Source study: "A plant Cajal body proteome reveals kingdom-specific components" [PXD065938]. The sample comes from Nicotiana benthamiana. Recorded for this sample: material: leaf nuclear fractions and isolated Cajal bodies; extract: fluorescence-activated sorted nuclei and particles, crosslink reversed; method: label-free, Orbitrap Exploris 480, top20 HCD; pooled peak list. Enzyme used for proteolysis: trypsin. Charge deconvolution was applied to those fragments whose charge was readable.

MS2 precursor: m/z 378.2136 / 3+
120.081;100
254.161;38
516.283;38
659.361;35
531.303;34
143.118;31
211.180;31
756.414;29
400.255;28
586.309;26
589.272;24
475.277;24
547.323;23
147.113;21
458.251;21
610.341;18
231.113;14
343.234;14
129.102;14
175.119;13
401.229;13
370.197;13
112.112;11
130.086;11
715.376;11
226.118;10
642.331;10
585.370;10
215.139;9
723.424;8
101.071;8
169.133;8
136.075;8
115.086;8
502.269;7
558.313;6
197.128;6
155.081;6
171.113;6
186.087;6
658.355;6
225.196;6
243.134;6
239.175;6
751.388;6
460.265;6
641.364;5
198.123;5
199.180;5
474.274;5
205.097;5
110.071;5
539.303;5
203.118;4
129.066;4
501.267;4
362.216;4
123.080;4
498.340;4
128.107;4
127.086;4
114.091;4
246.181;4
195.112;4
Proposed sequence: RPFGQFGPVK (very high)
PTMs: none; Molecular formula: C54H81N15O12; Monoisotopic mass: 1131.6189 Da; Precursor mass error: +0.1 ppm; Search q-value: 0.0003; Stretches of unproven order: R1-P2
Assignments:
| m/z | ion |
|---|---|
| 120.081 | imm(F) |
| 254.161 | b2 |
| 400.255 | y4 |
| 586.309 | b5 |
| 547.323 | y5 |
| 147.113 | y1 |
| 458.251 | b4 |
| 343.234 | y3 |
| 129.102 | y1-H2O |
| 401.229 | b3 |
| 130.086 | y1-NH3 |
| 101.071 | imm(Q) |
| 558.313 | a5 |
| 658.355 | y6-NH3 |
| 246.181 | y2 |